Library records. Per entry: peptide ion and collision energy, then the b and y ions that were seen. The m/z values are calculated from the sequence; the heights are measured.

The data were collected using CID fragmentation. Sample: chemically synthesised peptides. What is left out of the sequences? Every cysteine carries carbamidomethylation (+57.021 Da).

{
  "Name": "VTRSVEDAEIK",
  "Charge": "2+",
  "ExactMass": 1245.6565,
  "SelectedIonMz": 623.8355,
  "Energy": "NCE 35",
  "peakList": [[201.123, 11, "b2"], [260.197, 282, "y2"], [272.166, 6, "b5++"], [288.155, 1, "y5++"], [336.687, 1, "b6++"], [357.224, 29, "b3"], [389.239, 26, "y3"], [394.201, 3, "b7++"], [429.719, 14, "b8++"], [444.257, 9, "b4"], [445.727, 9, "y8++"], [460.277, 433, "y4"], [494.241, 64, "b9++"], [523.777, 179, "y9++"], [543.325, 32, "b5"], [550.783, 9, "b10++"], [574.301, 23, "y10++"], [575.304, 90, "y5"], [672.367, 107, "b6"], [704.346, 17, "y6"], [787.394, 659, "b7"], [803.415, 9, "y7"], [858.432, 81, "b8"], [890.447, 55, "y8"], [987.474, 999, "b9"], [1046.548, 13, "y9"], [1100.558, 354, "b10"]]
}

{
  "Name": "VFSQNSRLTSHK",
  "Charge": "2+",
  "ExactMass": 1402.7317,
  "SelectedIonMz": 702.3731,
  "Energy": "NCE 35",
  "peakList": [[247.144, 51, "b2"], [284.172, 59, "y2"], [334.176, 18, "b3"], [371.204, 114, "y3"], [371.222, 114, "y6++"], [462.235, 38, "b4"], [471.759, 56, "y8++"], [472.251, 102, "y4"], [517.275, 39, "b9++"], [535.789, 112, "y9++"], [576.278, 38, "b5"], [579.305, 999, "y10++"], [585.336, 183, "y5"], [629.320, 954, "b11++"], [652.839, 692, "y11++"], [663.310, 271, "b6"], [741.437, 71, "y6"], [819.411, 281, "b7"], [828.469, 118, "y7"], [932.495, 311, "b8"], [942.512, 256, "y8"], [1033.542, 667, "b9"], [1070.570, 107, "y9"], [1120.575, 742, "b10"], [1157.602, 318, "y10"], [1257.633, 642, "b11"]]
}

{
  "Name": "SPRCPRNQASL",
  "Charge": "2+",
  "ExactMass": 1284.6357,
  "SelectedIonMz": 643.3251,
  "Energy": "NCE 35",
  "peakList": [[185.092, 18, "b2"], [219.134, 93, "y2"], [290.171, 70, "y3"], [299.642, 10, "b5++"], [341.193, 257, "b3"], [377.693, 338, "b6++"], [393.217, 54, "y7++"], [418.230, 52, "y4"], [434.714, 593, "b7++"], [473.232, 288, "y8++"], [498.743, 132, "b8++"], [501.224, 290, "b4"], [532.273, 58, "y5"], [534.262, 286, "b9++"], [551.283, 999, "y9++"], [577.778, 879, "b10++"], [598.277, 129, "b5"], [599.809, 177, "y10++"], [688.374, 34, "y6"], [754.378, 103, "b6"], [785.426, 872, "y7"], [945.457, 981, "y8"], [1101.558, 9, "y9"]]
}

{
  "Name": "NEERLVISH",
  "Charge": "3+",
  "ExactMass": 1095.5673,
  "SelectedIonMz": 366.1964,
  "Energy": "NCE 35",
  "peakList": [[156.077, 95, "y1"], [178.600, 24, "y3++"], [228.134, 51, "y4++"], [243.109, 41, "y2"], [244.093, 127, "b2"], [265.122, 11, "b4++"], [284.676, 13, "y5++"], [321.664, 47, "b5++"], [356.193, 563, "y3"], [362.727, 1, "y6++"], [371.198, 26, "b6++"], [373.135, 4, "b3"], [427.248, 999, "y7++"], [427.740, 999, "b7++"], [455.261, 78, "y4"], [471.256, 12, "b8++"], [491.769, 181, "y8++"], [529.237, 11, "b4"], [568.345, 8, "y5"], [642.321, 32, "b5"], [724.446, 6, "y6"], [741.389, 4, "b6"]]
}

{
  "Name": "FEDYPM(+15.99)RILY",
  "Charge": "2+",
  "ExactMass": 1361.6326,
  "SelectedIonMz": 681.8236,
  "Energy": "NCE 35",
  "peakList": [[277.118, 68, "b2"], [295.165, 113, "y2"], [356.197, 7, "y5++"], [392.145, 119, "b3"], [404.723, 34, "y6++"], [408.249, 13, "y3"], [478.203, 38, "b7++"], [486.255, 33, "y7++"], [534.745, 235, "b8++"], [555.209, 81, "b4"], [564.350, 51, "y4"], [591.287, 999, "b9++"], [608.289, 15, "y9++"], [652.261, 14, "b5"], [711.386, 22, "y5"], [799.297, 20, "b6"], [808.439, 370, "y6"], [955.398, 46, "b7"], [971.502, 61, "y7"], [1068.482, 243, "b8"], [1086.529, 103, "y8"], [1181.566, 51, "b9"], [1215.571, 5, "y9"]]
}

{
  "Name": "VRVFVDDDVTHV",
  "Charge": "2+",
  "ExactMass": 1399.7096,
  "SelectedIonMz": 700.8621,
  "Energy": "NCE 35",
  "peakList": [[255.145, 269, "y2"], [256.177, 46, "b2"], [343.161, 18, "y6++"], [355.245, 17, "b3"], [356.193, 159, "y3"], [400.675, 2, "y7++"], [416.222, 3, "b7++"], [450.209, 3, "y8++"], [455.261, 182, "y4"], [473.735, 13, "b8++"], [502.314, 34, "b4"], [523.269, 13, "b9++"], [570.288, 262, "y5"], [573.793, 76, "b10++"], [601.382, 101, "b5"], [642.323, 999, "b11++"], [651.328, 898, "y11++"], [685.315, 243, "y6"], [716.409, 455, "b6"], [800.342, 79, "y7"], [831.436, 407, "b7"], [899.411, 37, "y8"], [946.463, 704, "b8"], [1045.531, 478, "b9"], [1046.479, 263, "y9"], [1145.547, 92, "y10"], [1146.579, 851, "b10"], [1283.638, 8, "b11"], [1301.648, 2, "y11"]]
}